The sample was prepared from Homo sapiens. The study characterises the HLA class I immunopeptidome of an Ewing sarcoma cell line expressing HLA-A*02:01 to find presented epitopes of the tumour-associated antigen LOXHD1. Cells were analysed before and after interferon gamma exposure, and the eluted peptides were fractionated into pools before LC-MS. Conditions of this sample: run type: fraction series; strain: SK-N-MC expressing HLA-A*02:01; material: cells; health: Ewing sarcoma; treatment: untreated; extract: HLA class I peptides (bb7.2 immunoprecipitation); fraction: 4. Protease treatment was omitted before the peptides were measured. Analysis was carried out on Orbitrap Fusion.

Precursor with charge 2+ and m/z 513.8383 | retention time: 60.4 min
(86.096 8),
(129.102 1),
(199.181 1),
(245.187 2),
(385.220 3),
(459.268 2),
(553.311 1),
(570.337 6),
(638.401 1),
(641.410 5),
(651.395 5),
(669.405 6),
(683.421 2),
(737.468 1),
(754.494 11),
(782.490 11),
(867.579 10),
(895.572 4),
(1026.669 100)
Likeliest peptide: RLDGKVIIL (0.95)
Elemental formula: C47H87N13O12 | Theoretical neutral mass: 1025.6597 Da | Precursor error: +2.3 ppm | Explained intensity: 95% | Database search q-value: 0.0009 | Protein: Dehydrogenase/reductase SDR family member 6 (BDH2, Q9BUT1) | Location: 3-11 | Taxon: Homo sapiens | Order not fixed by the main ion series: R1-D3, G4-K5
Peaks accounted for:
mz,ion
86.10,imm L/I
245.19,y2
385.22,b3
553.31,b5-NH3
570.34,b5
641.41,a6
651.40,b6-H2O
669.41,b6
754.49,a7
782.49,b7
867.58,a8
895.57,b8
1026.67,parent